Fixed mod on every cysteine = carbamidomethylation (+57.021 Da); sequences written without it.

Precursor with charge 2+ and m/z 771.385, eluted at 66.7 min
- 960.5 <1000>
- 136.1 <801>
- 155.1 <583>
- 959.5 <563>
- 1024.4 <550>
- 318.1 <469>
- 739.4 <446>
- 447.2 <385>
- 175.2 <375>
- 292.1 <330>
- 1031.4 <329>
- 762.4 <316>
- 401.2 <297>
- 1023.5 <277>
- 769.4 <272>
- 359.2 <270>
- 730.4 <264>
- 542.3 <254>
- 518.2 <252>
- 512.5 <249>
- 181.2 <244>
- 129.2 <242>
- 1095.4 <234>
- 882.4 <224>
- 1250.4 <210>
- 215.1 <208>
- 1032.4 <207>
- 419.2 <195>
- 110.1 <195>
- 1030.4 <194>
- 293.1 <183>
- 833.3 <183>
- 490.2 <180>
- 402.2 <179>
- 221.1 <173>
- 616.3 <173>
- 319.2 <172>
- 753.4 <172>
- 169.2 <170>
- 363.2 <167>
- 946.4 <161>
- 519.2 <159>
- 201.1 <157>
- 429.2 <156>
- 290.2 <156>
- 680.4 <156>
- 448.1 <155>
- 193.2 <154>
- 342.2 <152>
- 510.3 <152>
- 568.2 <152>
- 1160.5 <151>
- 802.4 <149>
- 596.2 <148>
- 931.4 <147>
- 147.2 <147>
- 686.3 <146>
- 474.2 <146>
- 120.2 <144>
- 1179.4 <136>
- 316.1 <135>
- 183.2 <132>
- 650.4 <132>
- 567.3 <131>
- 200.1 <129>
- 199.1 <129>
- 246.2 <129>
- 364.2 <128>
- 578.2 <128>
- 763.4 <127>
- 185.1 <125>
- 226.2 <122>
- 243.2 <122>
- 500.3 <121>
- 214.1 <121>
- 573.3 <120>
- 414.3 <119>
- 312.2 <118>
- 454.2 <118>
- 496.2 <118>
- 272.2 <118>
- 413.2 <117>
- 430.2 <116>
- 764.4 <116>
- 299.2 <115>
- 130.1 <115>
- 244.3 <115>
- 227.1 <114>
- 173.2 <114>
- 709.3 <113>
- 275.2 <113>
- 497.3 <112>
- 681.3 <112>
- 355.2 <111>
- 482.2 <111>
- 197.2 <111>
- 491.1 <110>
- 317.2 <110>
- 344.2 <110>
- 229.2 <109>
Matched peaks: 175.2: y1 +R; 616.3: y5; 802.4: y7 +AD; 931.4: y8 +Q[Deamidated]; 1179.4: y10 +FT; 1250.4: y11 +A; 292.1: b2 +YQ; 363.2: b3 +A; 510.3: b4 +F; 275.2: b2-17; 482.2: a4; 762.4: p-18^2; 120.2: immonium F
First choice: YQAFTQ[Deamidated]ADLTNLR - probable
Theoretical neutral mass: 1540.7522 Da
Cleavages seen: 7 of 12
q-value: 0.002
Precursor neutral mass: 1540.755 Da
Order taken from the database: Y1-Q2, A7-D8, L9-L12

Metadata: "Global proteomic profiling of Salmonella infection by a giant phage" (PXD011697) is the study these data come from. Taxonomy: Salmonella phage SPN3US. Experimental condition: material: cells; medium: M9CA medium with glucose. Proteins were digested with trypsin. Measurements were performed with Orbitrap Fusion Lumos as the instrument. Low-resolution MS/MS; allow 0.5 m/z on fragment masses.